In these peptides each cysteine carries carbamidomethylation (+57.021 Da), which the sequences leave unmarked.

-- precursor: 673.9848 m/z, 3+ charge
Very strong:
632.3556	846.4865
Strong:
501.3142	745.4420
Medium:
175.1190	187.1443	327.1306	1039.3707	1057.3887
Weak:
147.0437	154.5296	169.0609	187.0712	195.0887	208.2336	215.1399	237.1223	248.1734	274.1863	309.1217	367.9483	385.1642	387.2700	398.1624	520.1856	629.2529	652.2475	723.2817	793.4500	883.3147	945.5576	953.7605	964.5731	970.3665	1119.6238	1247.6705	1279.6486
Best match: EGASMGHACSSVTLMNLVR, confident
Molecular formula: C81H138N26O28S3; Monoisotopic mass: 2018.9336 Da; Precursor mass error: -0.5 ppm; Bonds covered: 11 of 18; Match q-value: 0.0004; Protein match: Uncharacterized protein (NEMVEDRAFT_v1g246312, A7SN52); Position in protein: 281-299; Species: Nematostella vectensis; Residues the ladder does not order: E1-G2, A3-A8
Assignments: y1 175.1190, y2 274.1863, y3 387.2700, y4 501.3142, y5 632.3556, y6 745.4420, y7 846.4865, y8 945.5576, y10 1119.6238, y11 1279.6486, b2 187.0712, b2-H2O 169.0609, b4-H2O 327.1306, b7-H2O 652.2475, b8-H2O 723.2817, b9-H2O 883.3147, b11-H2O 1057.3887, b13-H2O++ 629.2529, int. TL-CO 187.1443, int. GH 195.0887, int. TL 215.1399

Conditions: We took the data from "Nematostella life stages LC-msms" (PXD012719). Sample source (organism): Nematostella vectensis. Peptides were generated by digestion with trypsin. The mass spectrometer was Q Exactive. Peaks come from MaxQuant's processed lists, in which most multiply charged fragments are given as 1+.